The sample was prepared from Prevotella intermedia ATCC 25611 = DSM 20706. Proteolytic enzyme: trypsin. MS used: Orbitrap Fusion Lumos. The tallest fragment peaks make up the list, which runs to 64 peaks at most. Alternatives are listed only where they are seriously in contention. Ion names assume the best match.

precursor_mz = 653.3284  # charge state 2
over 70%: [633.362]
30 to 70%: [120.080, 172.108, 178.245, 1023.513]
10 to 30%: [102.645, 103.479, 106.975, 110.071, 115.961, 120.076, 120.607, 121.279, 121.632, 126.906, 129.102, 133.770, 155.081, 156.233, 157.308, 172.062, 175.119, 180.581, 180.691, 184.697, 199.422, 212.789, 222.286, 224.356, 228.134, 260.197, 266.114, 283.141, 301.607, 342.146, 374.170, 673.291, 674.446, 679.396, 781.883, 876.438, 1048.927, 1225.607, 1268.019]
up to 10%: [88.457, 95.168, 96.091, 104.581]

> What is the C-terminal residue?
Lysine, written K.

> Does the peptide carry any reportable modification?
Yes: an acetaldehyde adduct on the N-terminus.

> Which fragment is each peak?
Imm-F at 120.080, y_1-18 at 129.102, b_1 at 155.081, y_2 at 260.197, b_2-17 at 266.114, b_2 at 283.141, internal-PFE at 374.170, y_5 at 633.362, b_6 at 673.291, y_8 at 876.438, y_9 at 1023.513

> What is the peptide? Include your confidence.
1. (+26)-QQFGADPFELK - fairly high, 90%

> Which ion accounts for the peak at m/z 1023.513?
What appears at m/z 1023.513 is y_9, namely the last 9 residues (FGADPFELK), charge 1+.

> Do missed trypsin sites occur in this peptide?
No missed cleavages.

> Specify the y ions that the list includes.
y2, y5, y8 and y9.

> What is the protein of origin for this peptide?
Uncharacterized protein (CTM46_09460, A0A2D3LMC5), residues 792 to 802; the same sequence is also encoded elsewhere (other genes: 13).